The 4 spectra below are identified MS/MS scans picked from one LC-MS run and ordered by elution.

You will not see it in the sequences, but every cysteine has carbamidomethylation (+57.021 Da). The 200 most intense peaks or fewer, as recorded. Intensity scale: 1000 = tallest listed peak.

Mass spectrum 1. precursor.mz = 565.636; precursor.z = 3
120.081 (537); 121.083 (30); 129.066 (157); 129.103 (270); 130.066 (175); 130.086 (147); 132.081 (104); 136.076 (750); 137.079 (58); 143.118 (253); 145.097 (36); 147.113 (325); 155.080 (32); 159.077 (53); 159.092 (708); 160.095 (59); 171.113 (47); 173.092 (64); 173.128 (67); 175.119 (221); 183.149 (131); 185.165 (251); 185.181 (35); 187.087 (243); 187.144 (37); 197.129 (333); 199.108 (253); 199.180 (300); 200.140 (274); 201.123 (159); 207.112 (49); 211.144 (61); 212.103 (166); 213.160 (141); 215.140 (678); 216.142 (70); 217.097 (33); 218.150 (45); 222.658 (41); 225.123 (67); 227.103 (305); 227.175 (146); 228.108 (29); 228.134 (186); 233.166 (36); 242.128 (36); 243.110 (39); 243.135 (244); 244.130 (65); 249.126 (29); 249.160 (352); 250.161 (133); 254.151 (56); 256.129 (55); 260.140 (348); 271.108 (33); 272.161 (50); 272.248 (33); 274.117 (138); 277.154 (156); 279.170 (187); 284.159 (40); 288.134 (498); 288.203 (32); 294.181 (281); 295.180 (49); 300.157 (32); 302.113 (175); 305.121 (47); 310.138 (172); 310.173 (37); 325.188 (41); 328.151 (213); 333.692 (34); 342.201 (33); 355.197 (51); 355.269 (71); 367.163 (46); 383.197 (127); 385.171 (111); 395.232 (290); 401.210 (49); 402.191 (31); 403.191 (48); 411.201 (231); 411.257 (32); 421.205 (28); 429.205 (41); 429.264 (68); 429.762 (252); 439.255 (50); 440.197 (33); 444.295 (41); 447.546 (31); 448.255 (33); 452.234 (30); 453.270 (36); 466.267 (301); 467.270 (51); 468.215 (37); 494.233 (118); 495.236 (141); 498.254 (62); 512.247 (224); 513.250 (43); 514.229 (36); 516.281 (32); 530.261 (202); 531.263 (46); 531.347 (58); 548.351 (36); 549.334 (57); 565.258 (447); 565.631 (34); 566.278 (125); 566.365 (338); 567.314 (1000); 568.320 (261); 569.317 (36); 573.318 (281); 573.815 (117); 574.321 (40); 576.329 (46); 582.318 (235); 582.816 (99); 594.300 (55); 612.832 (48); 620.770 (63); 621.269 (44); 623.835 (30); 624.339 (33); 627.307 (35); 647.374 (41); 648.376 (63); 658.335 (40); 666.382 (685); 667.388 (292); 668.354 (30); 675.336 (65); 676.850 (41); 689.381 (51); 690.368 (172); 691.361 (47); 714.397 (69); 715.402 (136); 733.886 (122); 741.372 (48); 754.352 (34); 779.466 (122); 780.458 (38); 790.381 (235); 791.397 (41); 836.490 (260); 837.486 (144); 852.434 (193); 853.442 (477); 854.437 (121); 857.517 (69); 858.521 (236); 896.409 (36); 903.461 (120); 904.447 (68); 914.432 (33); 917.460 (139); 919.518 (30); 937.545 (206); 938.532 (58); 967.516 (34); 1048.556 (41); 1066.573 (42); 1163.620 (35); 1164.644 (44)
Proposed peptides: {"EIWTPETGLVTATFK picked at isotope +2": 0.99}
Matched intensity: 43%
Bonds covered: 12 of 14
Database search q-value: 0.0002
Species: Psylliodes chrysocephalus
Precursor neutral mass: 1693.886 Da (M+2 peak)
Assigned peaks: {"147.11": "y_1", "294.18": "y_2", "395.23": "y_3", "466.27": "y_4", "567.31": "y_5", "284.16": "y_5^2", "666.38": "y_6", "333.69": "y_6^2", "779.47": "y_7", "836.49": "y_8", "937.55": "y_9", "1066.57": "y_10", "1163.62": "y_11", "582.32": "y_11^2", "243.14": "b_2", "530.26": "b_4", "627.31": "b_5", "914.43": "b_8", "129.10": "y_1-18", "130.09": "y_1-17", "277.15": "y_2-17", "448.26": "y_4-18", "648.38": "y_6-18", "919.52": "y_9-18", "573.32": "y_11-18^2", "623.84": "y_12-18^2", "225.12": "b_2-18", "411.20": "b_3-18", "512.25": "b_4-18", "896.41": "b_8-18", "215.14": "a_2", "254.15": "int(TGL-18)", "272.16": "int(TGL)", "310.14": "int(TPE-18)", "328.15": "int(TPE)", "385.17": "int(PETG)", "498.25": "int(PETGL)", "514.23": "int(WTPE)", "120.08": "imm. F", "159.09": "imm. W", "121.08": "imm. F iso1", "160.10": "imm. W iso1", "216.14": "a_2 iso1", "467.27": "y_4 iso1", "513.25": "b_4-18 iso1", "531.26": "b_4 iso1", "568.32": "y_5 iso1", "569.32": "y_5 iso2", "573.82": "y_11-18^2 iso1", "574.32": "y_11-18^2 iso2", "582.82": "y_11^2 iso1", "624.34": "y_12-18^2 iso1", "667.39": "y_6 iso1", "837.49": "y_8 iso1"}

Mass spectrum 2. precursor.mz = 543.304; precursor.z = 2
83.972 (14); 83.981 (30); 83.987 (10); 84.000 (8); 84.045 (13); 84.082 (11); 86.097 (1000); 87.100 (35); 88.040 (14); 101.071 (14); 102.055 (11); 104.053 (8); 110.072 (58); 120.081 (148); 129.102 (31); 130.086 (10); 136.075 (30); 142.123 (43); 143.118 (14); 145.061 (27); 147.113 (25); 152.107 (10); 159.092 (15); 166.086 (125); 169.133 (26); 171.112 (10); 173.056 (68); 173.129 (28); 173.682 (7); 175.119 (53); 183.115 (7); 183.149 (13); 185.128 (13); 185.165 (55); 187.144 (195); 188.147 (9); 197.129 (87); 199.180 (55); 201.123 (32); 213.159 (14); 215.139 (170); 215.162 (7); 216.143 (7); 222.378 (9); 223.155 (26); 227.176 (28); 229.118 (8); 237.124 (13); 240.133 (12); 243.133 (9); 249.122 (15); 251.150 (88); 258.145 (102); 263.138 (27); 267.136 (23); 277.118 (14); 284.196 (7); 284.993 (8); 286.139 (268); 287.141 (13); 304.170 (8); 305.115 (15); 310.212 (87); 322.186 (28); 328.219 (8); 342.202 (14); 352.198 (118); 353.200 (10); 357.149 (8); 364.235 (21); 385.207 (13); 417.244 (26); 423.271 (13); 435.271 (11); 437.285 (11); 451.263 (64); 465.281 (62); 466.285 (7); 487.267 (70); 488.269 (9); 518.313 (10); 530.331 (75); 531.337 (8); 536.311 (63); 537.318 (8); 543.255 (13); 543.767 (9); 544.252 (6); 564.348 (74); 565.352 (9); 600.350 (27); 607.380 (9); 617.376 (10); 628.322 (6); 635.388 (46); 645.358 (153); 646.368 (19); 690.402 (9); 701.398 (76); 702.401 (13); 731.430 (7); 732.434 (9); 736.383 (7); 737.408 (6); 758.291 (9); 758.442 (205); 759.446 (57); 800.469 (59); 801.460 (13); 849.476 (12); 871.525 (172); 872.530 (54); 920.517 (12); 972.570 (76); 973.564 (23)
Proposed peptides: {"DGLVTLHLAF": 0.99}
Matched intensity: 63%
Bonds covered: 7 of 9
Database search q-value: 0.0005
Species: Psylliodes chrysocephalus
Precursor neutral mass: 1084.593 Da
Assigned peaks: {"166.09": "y_1", "237.12": "y_2", "487.27": "y_4", "600.35": "y_5", "701.40": "y_6", "800.47": "y_7", "173.06": "b_2", "286.14": "b_3", "385.21": "b_4", "849.48": "b_8", "920.52": "b_9", "342.20": "y_6-18^2", "88.04": "a_1", "145.06": "a_2", "258.15": "a_3", "143.12": "int(GL-28)", "171.11": "int(GL)", "173.13": "int(VT-28)", "183.12": "int(VT-18)", "185.13": "int(LA)", "185.17": "int(LV-28)", "187.14": "int(TL-28)", "197.13": "int(TL-18)", "201.12": "int(VT)", "213.16": "int(LV)", "215.14": "int(TL)", "223.16": "int(LH-28)", "251.15": "int(LH)", "322.19": "int(HLA)", "352.20": "int(TLH)", "364.24": "int(LHL)", "435.27": "int(LHLA)", "451.26": "int(VTLH)", "465.28": "int(TLHL)", "86.10": "imm. L/I", "110.07": "imm. H", "120.08": "imm. F", "87.10": "imm. L/I iso1", "188.15": "int(TL-28) iso1", "216.14": "int(TL) iso1", "287.14": "b_3 iso1", "353.20": "int(TLH) iso1", "466.29": "int(TLHL) iso1", "488.27": "y_4 iso1", "702.40": "y_6 iso1"}

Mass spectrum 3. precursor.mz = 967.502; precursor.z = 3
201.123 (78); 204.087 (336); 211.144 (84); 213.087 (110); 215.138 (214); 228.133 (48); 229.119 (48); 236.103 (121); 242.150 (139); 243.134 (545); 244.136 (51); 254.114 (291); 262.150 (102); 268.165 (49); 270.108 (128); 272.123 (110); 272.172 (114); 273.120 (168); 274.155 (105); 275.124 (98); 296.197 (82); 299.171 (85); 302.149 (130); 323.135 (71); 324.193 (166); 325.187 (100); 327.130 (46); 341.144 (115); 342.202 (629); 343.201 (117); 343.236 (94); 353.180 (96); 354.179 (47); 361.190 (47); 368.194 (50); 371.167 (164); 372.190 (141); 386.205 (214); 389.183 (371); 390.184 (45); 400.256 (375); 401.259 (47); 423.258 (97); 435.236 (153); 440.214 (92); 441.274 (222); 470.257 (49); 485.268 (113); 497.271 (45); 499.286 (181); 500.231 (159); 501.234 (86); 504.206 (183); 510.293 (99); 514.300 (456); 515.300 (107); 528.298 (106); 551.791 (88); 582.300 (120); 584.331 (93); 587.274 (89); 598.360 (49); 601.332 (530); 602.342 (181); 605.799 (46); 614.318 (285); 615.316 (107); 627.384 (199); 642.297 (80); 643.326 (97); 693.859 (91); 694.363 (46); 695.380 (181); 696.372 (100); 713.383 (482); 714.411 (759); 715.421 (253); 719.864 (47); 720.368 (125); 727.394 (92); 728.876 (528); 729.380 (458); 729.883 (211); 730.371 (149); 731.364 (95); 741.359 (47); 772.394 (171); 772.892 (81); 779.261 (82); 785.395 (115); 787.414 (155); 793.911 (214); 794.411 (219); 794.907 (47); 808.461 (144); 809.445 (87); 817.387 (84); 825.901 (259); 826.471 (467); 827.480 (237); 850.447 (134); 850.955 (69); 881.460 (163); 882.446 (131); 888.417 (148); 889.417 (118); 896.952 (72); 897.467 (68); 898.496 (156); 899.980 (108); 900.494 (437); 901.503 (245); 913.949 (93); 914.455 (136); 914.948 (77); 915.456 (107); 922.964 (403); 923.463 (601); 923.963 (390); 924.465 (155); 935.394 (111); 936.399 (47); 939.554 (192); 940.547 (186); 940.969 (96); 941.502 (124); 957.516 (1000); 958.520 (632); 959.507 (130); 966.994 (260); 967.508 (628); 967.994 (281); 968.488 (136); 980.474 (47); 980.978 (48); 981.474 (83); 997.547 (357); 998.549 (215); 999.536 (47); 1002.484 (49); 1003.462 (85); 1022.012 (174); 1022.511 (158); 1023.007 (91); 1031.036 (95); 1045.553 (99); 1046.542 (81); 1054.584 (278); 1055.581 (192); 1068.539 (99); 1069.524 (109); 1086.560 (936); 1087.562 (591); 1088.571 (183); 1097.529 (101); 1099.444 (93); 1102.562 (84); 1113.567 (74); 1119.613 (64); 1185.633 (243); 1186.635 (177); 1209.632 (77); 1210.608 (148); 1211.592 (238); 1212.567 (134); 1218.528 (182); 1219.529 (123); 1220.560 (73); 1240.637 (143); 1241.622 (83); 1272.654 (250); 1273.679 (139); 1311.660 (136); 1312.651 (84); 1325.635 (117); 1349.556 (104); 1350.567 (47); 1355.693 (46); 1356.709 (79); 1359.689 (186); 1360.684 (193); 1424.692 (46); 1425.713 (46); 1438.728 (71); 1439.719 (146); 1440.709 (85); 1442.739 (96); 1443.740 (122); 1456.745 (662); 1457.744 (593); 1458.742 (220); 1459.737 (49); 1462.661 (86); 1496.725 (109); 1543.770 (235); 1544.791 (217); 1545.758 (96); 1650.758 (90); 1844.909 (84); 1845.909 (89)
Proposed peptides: {"ELVVSGQIIDPGFSPSSVEGWSINGPVK picked at isotope +2": 0.99}
Matched intensity: 59%
Bonds covered: 21 of 27
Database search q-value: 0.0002
Species: Psylliodes chrysocephalus
Precursor neutral mass: 2899.484 Da (M+2 peak)
Assigned peaks: {"343.24": "y_3", "400.26": "y_4", "514.30": "y_5", "627.38": "y_6", "714.41": "y_7", "900.49": "y_8", "957.52": "y_9", "1086.56": "y_10", "1185.63": "y_11", "1272.65": "y_12", "1359.69": "y_13", "1456.75": "y_14", "728.88": "y_14^2", "1543.77": "y_15", "772.39": "y_15^2", "1844.91": "y_18", "922.96": "y_18^2", "980.47": "y_19^2", "243.13": "b_2", "342.20": "b_3", "441.27": "b_4", "528.30": "b_5", "713.38": "b_7", "826.47": "b_8", "939.55": "b_9", "1054.58": "b_10", "1442.74": "b_14", "497.27": "y_5-17", "470.26": "y_9-18^2", "1068.54": "y_10-18", "1069.52": "y_10-17", "1438.73": "y_14-18", "1439.72": "y_14-17", "719.86": "y_14-18^2", "720.37": "y_14-17^2", "913.95": "y_18-18^2", "914.46": "y_18-17^2", "324.19": "b_3-18", "423.26": "b_4-18", "510.29": "b_5-18", "695.38": "b_7-18", "808.46": "b_8-18", "809.45": "b_8-17", "1425.71": "b_14-17", "215.14": "a_2", "201.12": "int(SI)", "213.09": "int(DP)", "228.13": "int(IN)", "229.12": "int(ID)", "242.15": "int(QI)", "254.11": "int(SPS-18)", "270.11": "int(DPG)", "272.12": "int(SPS)", "273.12": "int(SGQ)", "299.17": "int(GQI)", "302.15": "int(PGF)", "343.20": "int(VVSG)", "368.19": "int(NGPV)", "372.19": "int(VSGQ)", "386.21": "int(SGQI)", "389.18": "int(PGFS)", "244.14": "b_2 iso1", "390.18": "int(PGFS) iso1", "401.26": "y_4 iso1", "515.30": "y_5 iso1", "715.42": "y_7 iso1", "729.38": "y_14^2 iso1", "729.88": "y_14^2 iso2", "772.89": "y_15^2 iso1", "827.48": "b_8 iso1", "901.50": "y_8 iso1", "923.46": "y_18^2 iso1", "923.96": "y_18^2 iso2", "924.47": "y_18^2 iso3", "958.52": "y_9 iso1", "980.98": "y_19^2 iso1", "981.47": "y_19^2 iso2", "1055.58": "b_10 iso1", "1087.56": "y_10 iso1", "1088.57": "y_10 iso2", "1186.64": "y_11 iso1", "1360.68": "y_13 iso1", "1443.74": "b_14 iso1", "1457.74": "y_14 iso1", "1458.74": "y_14 iso2", "1459.74": "y_14 iso3", "1845.91": "y_18 iso1"}

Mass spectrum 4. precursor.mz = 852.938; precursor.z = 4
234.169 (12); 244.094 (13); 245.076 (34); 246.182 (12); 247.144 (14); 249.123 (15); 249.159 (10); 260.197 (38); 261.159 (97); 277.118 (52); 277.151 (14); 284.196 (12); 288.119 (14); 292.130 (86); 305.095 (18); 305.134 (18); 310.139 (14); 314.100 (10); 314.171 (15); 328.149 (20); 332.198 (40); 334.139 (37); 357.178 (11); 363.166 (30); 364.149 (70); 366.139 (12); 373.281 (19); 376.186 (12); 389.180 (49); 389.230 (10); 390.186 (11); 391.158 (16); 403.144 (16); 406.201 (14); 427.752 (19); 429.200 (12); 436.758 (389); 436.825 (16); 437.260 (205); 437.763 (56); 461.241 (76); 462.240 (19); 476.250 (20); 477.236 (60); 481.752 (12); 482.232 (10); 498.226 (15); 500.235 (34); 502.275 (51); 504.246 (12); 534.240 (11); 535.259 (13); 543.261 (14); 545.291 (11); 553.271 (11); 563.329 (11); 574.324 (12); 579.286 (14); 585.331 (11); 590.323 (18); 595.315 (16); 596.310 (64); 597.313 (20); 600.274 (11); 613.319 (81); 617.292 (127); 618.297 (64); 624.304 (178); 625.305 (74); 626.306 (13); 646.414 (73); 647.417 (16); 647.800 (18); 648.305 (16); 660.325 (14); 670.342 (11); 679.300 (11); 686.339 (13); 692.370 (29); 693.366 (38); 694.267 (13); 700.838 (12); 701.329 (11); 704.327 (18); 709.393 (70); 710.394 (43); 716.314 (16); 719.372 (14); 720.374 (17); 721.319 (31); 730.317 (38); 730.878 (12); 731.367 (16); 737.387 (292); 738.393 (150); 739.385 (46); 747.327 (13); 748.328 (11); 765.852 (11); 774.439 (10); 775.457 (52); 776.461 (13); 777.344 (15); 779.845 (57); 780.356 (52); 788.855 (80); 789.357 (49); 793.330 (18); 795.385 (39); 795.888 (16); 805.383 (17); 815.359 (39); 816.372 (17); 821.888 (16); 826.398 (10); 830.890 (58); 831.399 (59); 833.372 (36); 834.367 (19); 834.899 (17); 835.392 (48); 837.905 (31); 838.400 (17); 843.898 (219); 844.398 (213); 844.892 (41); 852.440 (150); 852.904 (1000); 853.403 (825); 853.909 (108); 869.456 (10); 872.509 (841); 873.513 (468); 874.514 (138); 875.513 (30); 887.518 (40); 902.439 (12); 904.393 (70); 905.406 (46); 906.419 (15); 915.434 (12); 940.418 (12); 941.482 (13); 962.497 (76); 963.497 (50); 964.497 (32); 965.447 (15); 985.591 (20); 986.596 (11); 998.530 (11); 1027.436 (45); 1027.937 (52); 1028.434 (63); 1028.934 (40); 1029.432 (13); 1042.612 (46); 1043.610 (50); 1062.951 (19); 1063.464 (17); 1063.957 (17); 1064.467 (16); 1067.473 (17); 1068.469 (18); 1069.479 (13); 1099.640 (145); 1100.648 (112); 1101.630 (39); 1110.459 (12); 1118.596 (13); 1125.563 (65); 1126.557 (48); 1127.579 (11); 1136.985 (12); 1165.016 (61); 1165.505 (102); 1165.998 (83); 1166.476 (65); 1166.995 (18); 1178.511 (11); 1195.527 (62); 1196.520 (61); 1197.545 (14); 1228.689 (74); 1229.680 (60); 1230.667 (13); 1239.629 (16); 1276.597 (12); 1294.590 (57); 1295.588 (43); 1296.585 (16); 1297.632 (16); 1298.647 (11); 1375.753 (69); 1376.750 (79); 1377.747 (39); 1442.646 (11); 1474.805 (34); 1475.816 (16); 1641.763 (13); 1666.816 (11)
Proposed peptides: {"FLAEYIPQYLDSEAYQVFEGGIPETTALLK picked at isotope +3": 0.98}
Matched intensity: 49%
Bonds covered: 18 of 29
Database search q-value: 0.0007
Species: Psylliodes chrysocephalus
Precursor neutral mass: 3407.723 Da (M+3 peak)
Assigned peaks: {"260.20": "y_2", "373.28": "y_3", "646.41": "y_6", "775.46": "y_7", "872.51": "y_8", "436.76": "y_8^2", "985.59": "y_9", "1042.61": "y_10", "1099.64": "y_11", "1228.69": "y_12", "1375.75": "y_13", "1474.81": "y_14", "261.16": "b_2", "332.20": "b_3", "461.24": "b_4", "624.30": "b_5", "737.39": "b_6", "962.50": "b_8", "1125.56": "b_9", "427.75": "y_8-18^2", "719.37": "b_6-18", "596.31": "a_5", "709.39": "a_6", "244.09": "int(EGG)", "247.14": "int(VF)", "249.12": "int(FE-28)", "277.12": "int(FE)", "288.12": "int(SEA)", "292.13": "int(QY)", "310.14": "int(PET-18)", "314.17": "int(LAE)", "328.15": "int(PET)", "334.14": "int(FEG)", "357.18": "int(EGGI)", "363.17": "int(AYQ)", "364.15": "int(AEY)", "376.19": "int(VFE)", "389.18": "int(PQY)", "403.14": "int(DSEA)", "406.20": "int(EYI)", "429.20": "int(PETT)", "477.24": "int(LAEY)", "500.24": "int(PETTA)", "504.25": "int(QVFE)", "613.32": "int(PETTAL)", "617.29": "int(PQYLD)", "704.33": "int(PQYLDS)", "390.19": "int(PQY) iso1", "437.26": "y_8^2 iso1", "437.76": "y_8^2 iso2", "462.24": "b_4 iso1", "597.31": "a_5 iso1", "618.30": "int(PQYLD) iso1", "625.31": "b_5 iso1", "626.31": "b_5 iso2", "647.42": "y_6 iso1", "710.39": "a_6 iso1", "720.37": "b_6-18 iso1", "738.39": "b_6 iso1", "776.46": "y_7 iso1", "873.51": "y_8 iso1", "874.51": "y_8 iso2", "875.51": "y_8 iso3", "963.50": "b_8 iso1", "964.50": "b_8 iso2", "986.60": "y_9 iso1", "1043.61": "y_10 iso1", "1100.65": "y_11 iso1", "1126.56": "b_9 iso1", "1376.75": "y_13 iso1", "1377.75": "y_13 iso2", "1475.82": "y_14 iso1"}

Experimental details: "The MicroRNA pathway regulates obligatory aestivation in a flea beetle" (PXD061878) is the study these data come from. The sample originates from Psylliodes chrysocephalus. Sample conditions: material: whole body, adult females (pool of 4). The proteins underwent trypsin digestion. Mass spectrometer Q Exactive, fragmentation HCD.